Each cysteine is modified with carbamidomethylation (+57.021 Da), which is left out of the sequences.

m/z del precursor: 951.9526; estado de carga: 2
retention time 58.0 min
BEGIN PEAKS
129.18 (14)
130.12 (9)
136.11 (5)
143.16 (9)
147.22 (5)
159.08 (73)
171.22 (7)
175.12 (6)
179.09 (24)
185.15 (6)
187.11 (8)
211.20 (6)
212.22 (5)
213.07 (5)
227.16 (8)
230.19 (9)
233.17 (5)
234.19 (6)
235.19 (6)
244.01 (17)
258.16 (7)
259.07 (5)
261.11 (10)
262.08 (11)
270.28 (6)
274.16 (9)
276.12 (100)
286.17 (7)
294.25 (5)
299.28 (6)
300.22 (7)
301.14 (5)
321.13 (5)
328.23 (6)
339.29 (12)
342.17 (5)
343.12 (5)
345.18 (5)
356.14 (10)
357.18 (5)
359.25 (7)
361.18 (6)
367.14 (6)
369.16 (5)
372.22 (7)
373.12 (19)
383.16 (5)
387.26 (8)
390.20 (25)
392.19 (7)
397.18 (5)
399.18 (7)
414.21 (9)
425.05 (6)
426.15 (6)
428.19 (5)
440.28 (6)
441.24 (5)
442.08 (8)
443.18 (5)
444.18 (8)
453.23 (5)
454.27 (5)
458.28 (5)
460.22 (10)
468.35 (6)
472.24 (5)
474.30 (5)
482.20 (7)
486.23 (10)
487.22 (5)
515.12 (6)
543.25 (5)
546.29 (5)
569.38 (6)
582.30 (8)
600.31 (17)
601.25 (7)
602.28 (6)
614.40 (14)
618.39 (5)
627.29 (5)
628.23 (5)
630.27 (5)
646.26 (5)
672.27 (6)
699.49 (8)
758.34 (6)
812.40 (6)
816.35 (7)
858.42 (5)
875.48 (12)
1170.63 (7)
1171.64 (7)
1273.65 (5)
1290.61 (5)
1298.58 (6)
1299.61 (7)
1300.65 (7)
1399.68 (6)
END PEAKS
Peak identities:
ion	m/z
y1 +C	179.09
y2 +P	276.12
y4 +PI	486.23
y5 +K	614.40
y7 +CT	875.48
y11	1273.65
b2 +AV	171.22
b4 +WG	414.21
b5 +E	543.25
b6 +S	630.27
b8 +GE	816.35
y2-H2O	258.16
b3-H2O	339.29
b11-H2O	1170.63
b13-H2O	1399.68
a2	143.16
imm W	159.08
Candidates:
1. AVWGESGELVCTKPIPC | 0.99
Matched intensity: 35%; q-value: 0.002; Residues whose order the peaks leave open: A1-V2, W3-G4, G7-E8, L9-V10, C11-T12, P14-I15

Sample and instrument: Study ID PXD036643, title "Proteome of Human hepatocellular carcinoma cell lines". Derived from Homo sapiens. The sample: run type: fraction series; strain: HCCLM3; material: cultured cells; health: hepatocellular carcinoma; medium: DMEM with 10% fetal bovine serum; extract: whole-cell lysate tryptic peptides, high-pH reversed-phase fractionated; fraction: 4. Digest: trypsin. Fragmentation by HCD; spectra measured on Q Exactive HF. Expect fragment mass errors of up to 0.5 m/z.